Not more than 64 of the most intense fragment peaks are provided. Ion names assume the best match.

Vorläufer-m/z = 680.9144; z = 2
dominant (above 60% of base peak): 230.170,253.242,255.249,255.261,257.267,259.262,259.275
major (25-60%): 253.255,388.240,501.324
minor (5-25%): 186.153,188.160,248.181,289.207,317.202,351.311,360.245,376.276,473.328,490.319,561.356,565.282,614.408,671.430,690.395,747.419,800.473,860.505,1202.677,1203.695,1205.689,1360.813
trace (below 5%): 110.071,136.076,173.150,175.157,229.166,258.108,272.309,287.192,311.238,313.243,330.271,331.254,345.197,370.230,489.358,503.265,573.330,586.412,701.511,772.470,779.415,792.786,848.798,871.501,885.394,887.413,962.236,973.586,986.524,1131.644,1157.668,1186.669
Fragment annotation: {"376.276": "y1 +K(+229.16)", "490.319": "y2 +N", "561.356": "y3 +A", "690.395": "y4 +E", "747.419": "y5 +G", "860.505": "y6 +L", "973.586": "y7 +L", "317.202": "b1 +(+229.16)-S", "388.240": "b2 +A", "501.324": "b3 +L", "614.408": "b4 +L", "671.430": "b5 +G", "800.473": "b6 +E", "871.501": "b7 +A", "370.230": "b2-H2O", "289.207": "a1", "360.245": "a2", "473.328": "a3", "586.412": "a4", "1360.813": "precursor", "258.108": "GEA internal", "230.170": "tag ion"}
Top hit: (+229.16)-SALLGEANK(+229.16), probability 99%
Chemical formula: C54[13C]8H107N13[15N]2O18
Monoisotopic mass: 1359.8128 Da
Mass error: +1.1 ppm
Explained intensity: 35%
Bonds covered: 8 of 8
Order taken from the database: none

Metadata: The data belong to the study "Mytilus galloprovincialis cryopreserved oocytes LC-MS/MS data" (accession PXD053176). This sample is of Mytilus galloprovincialis origin. The sample: material: oocytes; multiplexed conditions: seawater control, DMSO 1.5 M, ethylene glycol 1.5 M, each cryoprotectant with flash freezing or monitored slow freezing; fraction: 6. Digestion was done with trypsin. For these measurements the instrument was LTQ Orbitrap Elite.